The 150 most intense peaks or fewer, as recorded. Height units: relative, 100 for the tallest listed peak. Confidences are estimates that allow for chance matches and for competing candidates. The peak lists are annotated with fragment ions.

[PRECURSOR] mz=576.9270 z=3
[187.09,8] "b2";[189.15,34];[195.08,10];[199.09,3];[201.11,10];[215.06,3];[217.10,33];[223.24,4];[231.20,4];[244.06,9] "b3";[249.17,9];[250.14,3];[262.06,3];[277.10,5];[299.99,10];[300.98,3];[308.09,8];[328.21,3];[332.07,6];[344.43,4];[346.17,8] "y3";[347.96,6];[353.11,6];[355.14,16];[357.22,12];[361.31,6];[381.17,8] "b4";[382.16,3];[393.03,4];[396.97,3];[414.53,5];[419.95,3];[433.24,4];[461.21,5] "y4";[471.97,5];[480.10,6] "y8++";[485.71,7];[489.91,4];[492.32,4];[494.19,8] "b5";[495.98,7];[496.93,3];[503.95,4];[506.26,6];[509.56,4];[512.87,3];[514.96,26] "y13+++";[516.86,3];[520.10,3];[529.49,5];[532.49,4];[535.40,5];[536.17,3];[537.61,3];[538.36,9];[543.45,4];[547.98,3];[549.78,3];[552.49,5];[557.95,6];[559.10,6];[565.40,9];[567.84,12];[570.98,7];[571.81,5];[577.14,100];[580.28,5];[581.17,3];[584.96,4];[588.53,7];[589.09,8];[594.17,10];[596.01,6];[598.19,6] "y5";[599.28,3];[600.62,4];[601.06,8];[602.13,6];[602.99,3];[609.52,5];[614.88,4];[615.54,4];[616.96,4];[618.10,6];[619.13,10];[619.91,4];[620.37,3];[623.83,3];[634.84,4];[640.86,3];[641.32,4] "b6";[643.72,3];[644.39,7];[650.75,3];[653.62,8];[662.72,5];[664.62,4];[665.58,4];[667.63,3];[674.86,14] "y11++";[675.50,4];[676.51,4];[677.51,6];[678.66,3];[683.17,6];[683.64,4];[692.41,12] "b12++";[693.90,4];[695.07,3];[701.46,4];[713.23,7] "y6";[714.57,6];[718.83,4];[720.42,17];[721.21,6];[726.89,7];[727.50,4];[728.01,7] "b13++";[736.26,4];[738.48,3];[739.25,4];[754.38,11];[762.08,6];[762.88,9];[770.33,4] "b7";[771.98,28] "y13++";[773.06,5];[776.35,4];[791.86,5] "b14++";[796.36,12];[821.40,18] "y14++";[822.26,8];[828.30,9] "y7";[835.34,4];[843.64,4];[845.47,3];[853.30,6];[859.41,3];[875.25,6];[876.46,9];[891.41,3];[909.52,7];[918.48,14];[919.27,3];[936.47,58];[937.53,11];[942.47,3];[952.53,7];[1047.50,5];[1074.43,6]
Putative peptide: SVGHIFEMDDHDAQK (confident, 99%)
Modified residues: none
Chemical formula: C73H109N21O26S
Calculated mass: 1727.7573 Da
Mass error: +1.1 ppm
Share of listed intensity explained: 17%
Bonds covered: 14 of 14
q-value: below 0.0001
Protein match: NGFI-A-binding protein 2 (Nab2, Q61127)
Location: 277-291
Precursor neutral mass: 1727.759 Da
Residues whose order the peaks leave open: none

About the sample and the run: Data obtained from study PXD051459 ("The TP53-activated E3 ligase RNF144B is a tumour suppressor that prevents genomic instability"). The sample under study is from Mus musculus. Recorded for this sample: material: oncogene-expressing (E1A, HRas G12V) mouse embryonic fibroblasts; genotype: Rnf144b knockdown (shRNA); medium: DMEM with 10% FBS. Digestion: trypsin. Instrument = Orbitrap Eclipse; fragmentation = HCD. MS2 resolution: low (0.5 m/z tolerance).